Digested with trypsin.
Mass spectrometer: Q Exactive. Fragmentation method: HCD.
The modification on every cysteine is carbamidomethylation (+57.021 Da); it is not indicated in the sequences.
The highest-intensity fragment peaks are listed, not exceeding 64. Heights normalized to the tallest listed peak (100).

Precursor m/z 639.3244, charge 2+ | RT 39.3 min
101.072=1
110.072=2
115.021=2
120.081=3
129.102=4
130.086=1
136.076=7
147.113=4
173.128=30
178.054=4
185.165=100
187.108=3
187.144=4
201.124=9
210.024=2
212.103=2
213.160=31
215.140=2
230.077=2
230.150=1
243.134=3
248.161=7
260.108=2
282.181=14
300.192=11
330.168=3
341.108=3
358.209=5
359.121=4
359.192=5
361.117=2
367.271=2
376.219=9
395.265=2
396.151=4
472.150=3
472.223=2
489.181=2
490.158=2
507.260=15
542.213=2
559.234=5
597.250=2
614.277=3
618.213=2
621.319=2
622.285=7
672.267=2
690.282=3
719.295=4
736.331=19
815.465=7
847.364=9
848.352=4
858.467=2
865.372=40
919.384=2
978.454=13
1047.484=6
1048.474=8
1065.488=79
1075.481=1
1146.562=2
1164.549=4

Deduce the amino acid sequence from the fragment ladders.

A precursor at m/z 639.3244 with charge 2+ means a neutral mass of 1276.634 Da.

y series, C-terminal residue first, counted from water plus a proton (19.018):
y1 147.113: +128.095 = K
y2 248.161: +101.048 = T
y3 376.219: +128.058 = Q
y4 507.260: +131.041 = M
y5 622.285: +115.025 = D
y6 736.331: +114.046 = N
y7 865.372: +129.041 = E
y8 978.454: +113.082 = L/I
y9 1065.488: +87.034 = S
y10 1164.549: +99.061 = V
Beyond the last y ion, up to the whole peptide (MH+): 113.09 = L/I

Stepping through the b ions from the N-terminus, beginning from a proton (1.007):
b2 213.160: +212.153 = a gap (could be L/I + V, in either order)
b3 300.192: +87.032 = S

Match = LVSIENDMQTK, mass (calc.) = 1276.633 Da. The mass differences alone cannot distinguish L from I.

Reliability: firm
Annotated peaks: 147.113: y1 | 248.161: y2 | 376.219: y3 | 507.260: y4 | 622.285: y5 | 736.331: y6 | 865.372: y7 | 978.454: y8 | 1065.488: y9 | 1164.549: y10 | 213.160: b2 | 300.192: b3 | 129.102: y1-H2O | 130.086: y1-NH3 | 230.150: y2-H2O | 358.209: y3-H2O | 359.192: y3-NH3 | 847.364: y7-H2O | 848.352: y7-NH3 | 1047.484: y9-H2O | 282.181: b3-H2O | 395.265: b4-H2O | 185.165: a2 | 173.128: int(SI-CO) | 187.108: int(VS) | 201.124: int(SI) | 215.140: int(IE-CO) | 230.077: int(ND) | 243.134: int(IE) | 260.108: int(MQ) | 330.168: int(SIE) | 341.108: int(END-H2O) | 359.121: int(END) | 361.117: int(NDM) | 490.158: int(ENDM) | 101.072: immonium Q